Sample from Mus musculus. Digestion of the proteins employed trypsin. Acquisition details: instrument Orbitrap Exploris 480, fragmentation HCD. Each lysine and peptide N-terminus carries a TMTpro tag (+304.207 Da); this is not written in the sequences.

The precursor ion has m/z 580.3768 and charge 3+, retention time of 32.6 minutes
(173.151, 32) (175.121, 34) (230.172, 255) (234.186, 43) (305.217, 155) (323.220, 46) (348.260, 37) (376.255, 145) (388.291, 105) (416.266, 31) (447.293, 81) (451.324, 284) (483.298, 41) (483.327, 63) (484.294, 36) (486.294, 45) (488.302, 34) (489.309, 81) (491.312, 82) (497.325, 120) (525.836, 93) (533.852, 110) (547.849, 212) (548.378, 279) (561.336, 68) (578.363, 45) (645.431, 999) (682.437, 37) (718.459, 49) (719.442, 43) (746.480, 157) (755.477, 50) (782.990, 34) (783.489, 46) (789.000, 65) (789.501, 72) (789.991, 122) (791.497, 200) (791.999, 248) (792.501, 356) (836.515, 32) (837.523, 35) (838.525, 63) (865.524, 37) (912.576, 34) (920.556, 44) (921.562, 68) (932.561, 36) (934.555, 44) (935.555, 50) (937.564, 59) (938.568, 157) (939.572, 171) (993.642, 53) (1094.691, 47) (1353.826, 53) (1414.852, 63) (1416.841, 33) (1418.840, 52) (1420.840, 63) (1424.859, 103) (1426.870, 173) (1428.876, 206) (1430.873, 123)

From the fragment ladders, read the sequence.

Given a precursor m/z of 580.3768 and a charge of 3+, the neutral mass equals 1738.109 Da.

y-ion ladder, read starting at the C-terminus, from H2O plus a proton (19.018):
y1 451.324: +432.306 = K(+304.21)
y2 548.378: +97.054 = P
y3 645.431: +97.053 = P
y4 746.480: +101.049 = T
What remains between the final y ion and the whole peptide (MH+)? 992.64 = a gap (residues unknown)

b-ion series, N-terminus onward, starting at 1.007 (a proton):
b1 376.255: +375.248 = A with the terminal +304.21
b2 447.293: +71.038 = A
b3 561.336: +114.043 = N
b4 993.642: +432.306 = K(+304.21)
b5 1094.691: +101.049 = T
Last b ion to MH+ minus water: 626.41 = a gap (residues unknown)

The spectrum is assigned to AANKTPPK, calculated mass 1738.092 Da.

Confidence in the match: 0.99
Marked peaks: {"y3": 645.43, "y1": 451.32, "y2": 548.38, "b5^2": 547.85, "y4": 746.48, "cleaved tag": 305.22, "b1": 376.26, "b4^2": 497.33, "b2": 447.29, "b3": 561.34, "b4": 993.64, "b5": 1094.69, "y3^2": 323.22, "int ANKT": 719.44, "y7^2": 682.44, "a1": 348.26}